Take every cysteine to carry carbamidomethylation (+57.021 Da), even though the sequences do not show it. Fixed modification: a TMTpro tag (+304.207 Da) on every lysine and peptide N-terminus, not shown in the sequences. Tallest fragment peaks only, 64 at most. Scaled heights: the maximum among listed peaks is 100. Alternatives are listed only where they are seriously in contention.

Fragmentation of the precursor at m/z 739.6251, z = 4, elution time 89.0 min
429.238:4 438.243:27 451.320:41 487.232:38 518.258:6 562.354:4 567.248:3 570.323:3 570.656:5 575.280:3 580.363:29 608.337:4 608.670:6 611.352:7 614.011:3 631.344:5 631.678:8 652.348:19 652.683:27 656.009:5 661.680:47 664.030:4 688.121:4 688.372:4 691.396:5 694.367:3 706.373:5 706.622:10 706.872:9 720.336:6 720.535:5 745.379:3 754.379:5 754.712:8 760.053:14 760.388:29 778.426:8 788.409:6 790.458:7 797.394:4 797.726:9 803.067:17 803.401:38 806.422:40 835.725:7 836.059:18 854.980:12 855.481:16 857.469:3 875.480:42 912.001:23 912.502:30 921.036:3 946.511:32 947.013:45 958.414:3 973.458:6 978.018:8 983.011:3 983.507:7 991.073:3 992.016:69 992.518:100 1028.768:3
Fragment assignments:
* 451.320 = y1+ +K
* 580.363 = y2+ +E
* 973.458 = y5+ +PS[Phospho]E
* 487.232 = y5++
* 567.248 = y6++ +C
* 790.458 = b7++
* 854.980 = b8++ +E
* 570.323 = b8+++
* 912.001 = b9++ +N
* 608.337 = b9+++
* 992.016 = b10++ +C
* 661.680 = b10+++
* 835.725 = b14+++
* 562.354 = y2-H2O+
* 691.396 = y3-H2O+
* 778.426 = y4-H3PO4+
* 875.480 = y5-H3PO4+
* 438.243 = y5-H3PO4++
* 518.258 = y6-H3PO4++
* 575.280 = y7-H3PO4++
* 958.414 = y12-H2O++
* 983.011 = b10-H2O++
* 983.507 = b10-NH3++
* 570.656 = b8+++ isotope
* 608.670 = b9+++ isotope
* 836.059 = b14+++ isotope
* 855.481 = b8++ isotope
* 912.502 = b9++ isotope
* 992.518 = b10++ isotope
Ranked matches:
1. KREEWEIENCPS[Phospho]EEK (prob. 0.99)
Mods: phosphorylation on S12 | Molecular formula: C106[13C]21H203N26[15N]6O43PS | Mass error: +1.6 ppm | Intensity explained: 59% | From protein: Vacuolar iron transporter (VIT, Q8I5I0) | Organism: Plasmodium falciparum | Neutral mass: 2954.471 Da

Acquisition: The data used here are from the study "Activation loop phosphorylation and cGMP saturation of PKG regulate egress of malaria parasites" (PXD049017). The material is from Plasmodium falciparum 3D7. Conditions of this sample: strain: 3D7; material: schizonts; treatment: compound 2 for 2 h then washout for 15 min; extract: phosphopeptides (SMOAC TiO2 and Fe-NTA), high pH reversed-phase fraction; tmt mix: PKG-GFP control, pkg T695A and pkg T695E lines (rapamycin treated), 3 biological x 2 technical replicates; fraction: 4. Enzyme: trypsin. Fragment spectra were generated by CID and measured on Orbitrap Eclipse.